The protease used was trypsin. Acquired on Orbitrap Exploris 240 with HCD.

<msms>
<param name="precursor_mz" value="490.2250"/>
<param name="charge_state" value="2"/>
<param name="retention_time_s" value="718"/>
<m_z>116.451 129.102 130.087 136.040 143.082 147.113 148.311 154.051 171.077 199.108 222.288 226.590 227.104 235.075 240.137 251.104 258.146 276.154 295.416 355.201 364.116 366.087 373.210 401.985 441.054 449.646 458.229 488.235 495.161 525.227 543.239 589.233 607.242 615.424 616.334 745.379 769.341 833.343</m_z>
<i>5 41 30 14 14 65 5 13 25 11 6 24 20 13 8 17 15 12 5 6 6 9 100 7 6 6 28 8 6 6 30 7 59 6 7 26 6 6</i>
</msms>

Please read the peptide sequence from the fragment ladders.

For precursor m/z 490.2250 and charge 2+: neutral mass 978.435 Da.

From a start of water plus a proton (19.018), the y ions read from the C-terminal end:
y1 147.113: +128.095 = K
y2 276.154: +129.041 = E
y3 373.210: +97.056 = P
y4 488.235: +115.025 = D
y5 616.334: +128.099 = K
y6 745.379: +129.045 = E
MH+ minus the last y ion: 234.06 = a gap consistent with M(+15.99) + S

b ladder as read from the N-terminus, with a proton (1.007) as the base:
b2 235.075: +234.068 = a gap consistent with M(+15.99) + S
b3 364.116: +129.041 = E
b5 607.242: +243.126 = a gap consistent with D + K, or R + S
b7 833.343: +226.101 = a gap consistent with E + P
Taking water and the last b ion from MH+ leaves 128.09 = K

These steps get as far as [gap 234.068]EKDPEK, leaving the gaps open.

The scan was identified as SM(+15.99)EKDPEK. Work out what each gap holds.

234.068 Da is SM(+15.99), whose residues add up to 234.067.
Peptide mass: 978.433 Da (calculated).

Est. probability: 99%
Fragment matches: y1 +K = 147.113, y2 +E = 276.154, y3 +P = 373.210, y4 +D = 488.235, y5 +K = 616.334, y6 +E = 745.379, b2 +SM(+15.99) = 235.075, b3 +E = 364.116, b5 +KD = 607.242, b7 +PE = 833.343, y1-H2O = 129.102, y1-NH3 = 130.087, y2-H2O = 258.146, y3-H2O = 355.201, b2-CH4SO = 171.077, b5-H2O = 589.233, b7-CH4SO = 769.341, precursor-CH4SO(2+) = 458.229, PE-CO internal = 199.108, PE internal = 227.104